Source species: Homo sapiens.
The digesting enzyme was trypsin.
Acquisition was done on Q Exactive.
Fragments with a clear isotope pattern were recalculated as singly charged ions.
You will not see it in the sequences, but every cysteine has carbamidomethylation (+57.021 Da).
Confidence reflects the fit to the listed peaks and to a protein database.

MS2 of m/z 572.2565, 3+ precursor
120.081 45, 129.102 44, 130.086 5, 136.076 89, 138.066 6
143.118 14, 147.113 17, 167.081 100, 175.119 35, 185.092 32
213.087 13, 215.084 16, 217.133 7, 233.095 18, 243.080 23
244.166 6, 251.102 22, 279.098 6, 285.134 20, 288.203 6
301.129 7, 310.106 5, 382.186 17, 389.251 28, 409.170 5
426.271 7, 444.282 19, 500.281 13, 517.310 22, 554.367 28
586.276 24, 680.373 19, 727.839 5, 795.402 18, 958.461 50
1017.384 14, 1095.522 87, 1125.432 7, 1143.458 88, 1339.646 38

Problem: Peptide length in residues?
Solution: It has 13 residues.

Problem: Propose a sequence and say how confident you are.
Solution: {"EMDPFHYDYQTLR": 0.99}

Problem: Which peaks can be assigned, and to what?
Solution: 136.076: immonium Y, 1095.522: y8, 958.461: y7, 120.081: immonium F, 1339.646: y10, 175.119: y1, 185.092: internal-DP-CO, 389.251: y3, 243.080: b2-H2O, 517.310: y4, 251.102: internal-YD-CO, 285.134: internal-FH, 680.373: y5, 795.402: y6, 233.095: a2, 382.186: internal-PFH, 1017.384: b8-H2O, 500.281: y4-NH3, 213.087: internal-DP, 301.129: internal-HY, 279.098: internal-YD, 288.203: y2, 727.839: y11^2+

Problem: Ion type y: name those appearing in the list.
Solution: y1, y2, y3, y4, y5, y6, y7, y8, y10 and y11.